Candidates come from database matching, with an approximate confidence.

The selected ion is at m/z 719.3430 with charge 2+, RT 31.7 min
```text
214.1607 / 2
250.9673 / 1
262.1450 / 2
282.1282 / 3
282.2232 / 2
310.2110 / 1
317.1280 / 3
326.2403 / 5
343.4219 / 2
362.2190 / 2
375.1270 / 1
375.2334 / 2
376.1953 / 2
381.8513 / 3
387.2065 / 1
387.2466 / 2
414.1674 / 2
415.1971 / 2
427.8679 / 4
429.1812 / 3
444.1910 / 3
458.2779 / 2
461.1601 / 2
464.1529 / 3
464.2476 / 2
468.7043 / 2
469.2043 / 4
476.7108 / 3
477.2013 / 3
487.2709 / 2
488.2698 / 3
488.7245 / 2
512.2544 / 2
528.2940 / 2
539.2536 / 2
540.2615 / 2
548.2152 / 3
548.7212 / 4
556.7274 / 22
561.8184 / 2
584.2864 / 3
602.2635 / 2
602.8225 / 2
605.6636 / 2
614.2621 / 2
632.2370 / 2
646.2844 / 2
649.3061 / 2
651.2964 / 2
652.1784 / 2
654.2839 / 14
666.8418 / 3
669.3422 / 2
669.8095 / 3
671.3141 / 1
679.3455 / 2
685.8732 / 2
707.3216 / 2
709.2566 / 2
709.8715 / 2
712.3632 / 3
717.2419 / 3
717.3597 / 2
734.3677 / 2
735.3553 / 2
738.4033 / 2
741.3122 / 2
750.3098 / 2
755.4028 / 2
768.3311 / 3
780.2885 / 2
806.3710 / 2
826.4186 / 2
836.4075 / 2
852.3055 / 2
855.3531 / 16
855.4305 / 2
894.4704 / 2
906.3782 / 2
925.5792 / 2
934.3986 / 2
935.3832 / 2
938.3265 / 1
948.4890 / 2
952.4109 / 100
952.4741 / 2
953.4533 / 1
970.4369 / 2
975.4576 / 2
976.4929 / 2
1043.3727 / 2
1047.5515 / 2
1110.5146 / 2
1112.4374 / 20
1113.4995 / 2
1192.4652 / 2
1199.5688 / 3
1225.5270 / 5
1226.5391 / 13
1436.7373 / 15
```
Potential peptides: {"VIIC[Carbamidomethyl]PSNDYNSR": "99%"}
Mods: carbamidomethylation on C4; Molecular formula: C60H96N18O21S; Matched intensity: 51%; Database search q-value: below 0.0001; Observed mass: 1436.671 Da
Identified fragments: b3 at 326.2403 | y3 at 376.1953 | internal-IIC[Carbamidomethyl] at 387.2065 | y8 2+ at 476.7108 | y4 at 539.2536 | y9-NH3 2+ at 548.2152 | y9-NH3 2+ isotope at 548.7212 | y9 2+ at 556.7274 | y5 at 654.2839 | y11 2+ at 669.8095 | y6-H2O at 750.3098 | y6 at 768.3311 | y7 at 855.3531 | y8-H2O at 934.3986 | y8-NH3 at 935.3832 | y8 at 952.4109 | y9 at 1112.4374 | y10 at 1225.5270

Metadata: The peptides result from digestion with trypsin. Spectra were acquired on timsTOF Pro.